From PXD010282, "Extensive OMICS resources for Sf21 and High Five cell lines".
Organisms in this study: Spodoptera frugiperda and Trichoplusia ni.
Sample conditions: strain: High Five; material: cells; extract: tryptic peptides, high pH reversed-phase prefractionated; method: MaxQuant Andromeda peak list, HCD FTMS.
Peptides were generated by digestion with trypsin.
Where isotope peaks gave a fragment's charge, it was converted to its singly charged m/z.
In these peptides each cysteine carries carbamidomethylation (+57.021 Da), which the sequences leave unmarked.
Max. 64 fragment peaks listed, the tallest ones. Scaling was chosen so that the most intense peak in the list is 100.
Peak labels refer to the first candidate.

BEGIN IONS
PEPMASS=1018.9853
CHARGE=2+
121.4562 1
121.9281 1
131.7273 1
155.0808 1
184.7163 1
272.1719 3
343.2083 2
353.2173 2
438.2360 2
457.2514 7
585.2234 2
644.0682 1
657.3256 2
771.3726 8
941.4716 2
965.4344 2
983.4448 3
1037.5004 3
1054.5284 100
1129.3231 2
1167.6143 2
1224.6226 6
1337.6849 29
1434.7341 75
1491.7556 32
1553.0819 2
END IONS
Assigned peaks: y10 at 1054.5284 | y14 at 1434.7341 | y15 at 1491.7556 | y13 at 1337.6849 | y7 at 771.3726 | y4 at 457.2514 | y12 at 1224.6226 | y10-17 at 1037.5004 | y2 at 272.1719 | b11 at 983.4448 | y6 at 657.3256 | y3 at 343.2083 | y11 at 1167.6143 | y9 at 941.4716 | b7-18 at 585.2234 | b11-18 at 965.4344 | internal GP at 155.0808
Best hit: GSTGDQGPP[Oxidation]GLP[Oxidation]GINAENAPR
Confidence: 90%
Other candidates: none close
Theoretical neutral mass: 2035.9559 Da; Precursor mass error: +0.1 ppm; Bonds covered: 12 of 20; Residues whose order the peaks leave open: G1-Q6, G13-I14, A16-E17, P20-R21